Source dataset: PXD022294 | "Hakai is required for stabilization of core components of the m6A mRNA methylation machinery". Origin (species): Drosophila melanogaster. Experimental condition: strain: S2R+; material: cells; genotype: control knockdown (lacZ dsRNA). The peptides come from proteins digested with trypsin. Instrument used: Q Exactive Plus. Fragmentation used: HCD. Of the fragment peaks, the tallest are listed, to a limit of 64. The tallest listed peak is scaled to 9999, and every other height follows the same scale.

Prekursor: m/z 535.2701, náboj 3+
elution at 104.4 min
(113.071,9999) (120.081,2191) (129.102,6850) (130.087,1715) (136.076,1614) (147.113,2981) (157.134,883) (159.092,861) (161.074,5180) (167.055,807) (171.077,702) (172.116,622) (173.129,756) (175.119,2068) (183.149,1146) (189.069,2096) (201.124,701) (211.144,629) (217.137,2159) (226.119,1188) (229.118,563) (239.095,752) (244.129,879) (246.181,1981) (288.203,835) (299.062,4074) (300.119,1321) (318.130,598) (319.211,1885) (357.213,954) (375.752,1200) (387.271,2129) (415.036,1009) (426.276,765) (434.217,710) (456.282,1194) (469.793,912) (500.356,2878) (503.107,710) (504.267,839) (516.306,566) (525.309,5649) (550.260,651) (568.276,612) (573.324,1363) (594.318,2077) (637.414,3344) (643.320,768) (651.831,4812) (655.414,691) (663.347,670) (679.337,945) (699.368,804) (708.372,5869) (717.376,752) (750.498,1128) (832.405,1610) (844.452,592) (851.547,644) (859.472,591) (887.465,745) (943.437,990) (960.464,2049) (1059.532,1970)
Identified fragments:
- y1 +K, 147.113
- y2 +V, 246.181
- y4 +EE, 504.267
- y6 +NV, 717.376
- y7 +D, 832.405
- y8 +Q, 960.464
- y9 +V, 1059.532
- y10++ +K, 594.318
- y11++ +D, 651.831
- y12++ +I, 708.372
- b2 +GM, 189.069
- y1-H2O, 129.102
- y1-NH3, 130.087
- y3-H2O, 357.213
- y6-H2O, 699.368
- y8-NH3, 943.437
- y11-NH3++, 643.320
- a2, 161.074
- internal IDKV, 456.282
Shortlist:
1. GMIDKVQDNVEEVK (0.99)
Modified residues: none
Formula: C67H114N18O25S
Intensity explained: 41%
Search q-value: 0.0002
Protein: Syntaxin-1A (Syx1A, Q24547)
Taxon: Drosophila melanogaster
Order not fixed by the main ion series: G1-M2, N9-V10